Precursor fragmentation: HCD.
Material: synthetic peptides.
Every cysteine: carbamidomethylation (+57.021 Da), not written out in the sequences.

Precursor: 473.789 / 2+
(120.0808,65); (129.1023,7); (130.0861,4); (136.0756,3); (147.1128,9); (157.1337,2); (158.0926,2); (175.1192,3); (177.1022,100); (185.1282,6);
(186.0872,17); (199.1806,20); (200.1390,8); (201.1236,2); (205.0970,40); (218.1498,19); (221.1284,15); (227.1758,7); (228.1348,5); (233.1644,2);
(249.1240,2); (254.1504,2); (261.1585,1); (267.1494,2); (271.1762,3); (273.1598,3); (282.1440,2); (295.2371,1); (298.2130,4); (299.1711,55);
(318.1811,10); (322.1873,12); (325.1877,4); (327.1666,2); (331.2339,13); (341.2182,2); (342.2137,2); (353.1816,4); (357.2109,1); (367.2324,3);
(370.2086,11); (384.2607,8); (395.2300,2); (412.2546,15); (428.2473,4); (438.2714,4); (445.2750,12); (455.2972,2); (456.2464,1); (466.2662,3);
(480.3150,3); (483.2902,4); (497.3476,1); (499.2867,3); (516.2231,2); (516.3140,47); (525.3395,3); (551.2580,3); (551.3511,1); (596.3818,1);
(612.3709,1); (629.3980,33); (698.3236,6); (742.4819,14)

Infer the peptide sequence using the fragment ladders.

The precursor has m/z 473.789 and charge 2+, which gives a neutral mass of 945.563 Da.

y ladder, starting at 19.018 for water plus a proton, read from the C-terminus:
y1 147.1128: +128.0950 = K
y2 218.1498: +71.0370 = A
y3 331.2339: +113.0841 = L/I
y4 445.2750: +114.0411 = N
y5 516.3140: +71.0390 = A
y6 629.3980: +113.0840 = L/I
y7 742.4819: +113.0839 = L/I
From the final y ion to the full peptide (MH+): 204.09 = a gap that could be F + G

With a proton (1.007) as the starting point, the b ladder from the N-terminus reads:
b2 205.0970: +204.0897 = a gap that could be F + G
b3 318.1811: +113.0841 = L/I

Reading, N- to C-terminus: <gap 204.0897>LLANLAK (unresolved stretches are given as masses). I and L are not distinguished.

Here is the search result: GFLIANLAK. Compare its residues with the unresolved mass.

- GF: calculated 204.090, observed 204.0897
Its calculated mass is 945.565 Da, and the precursor gives 945.563.

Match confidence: 99%
Interpreted peaks: Imm-F (120.0808); y1-18 (129.1023); y1-17 (130.0861); y1 (147.1128); int(IA-28) (157.1337); int(AN-28) (158.0926); a2 (177.1022); int(IA) (185.1282); int(AN) (186.0872); int(LI-28) (199.1806); y2-18 (200.1390); y2-17 (201.1236); b2 (205.0970); y2 (218.1498); int(LI) (227.1758); int(NL) (228.1348); int(FL-28) (233.1644); int(FL) (261.1585); int(LIA) (298.2130); int(IAN) (299.1711); b3 (318.1811); y3 (331.2339); int(ANLA) (370.2086); int(LIAN) (412.2546); y4-17 (428.2473); y4 (445.2750); y5-17 (499.2867); y5 (516.3140); y6-17 (612.3709); y6 (629.3980); y7 (742.4819)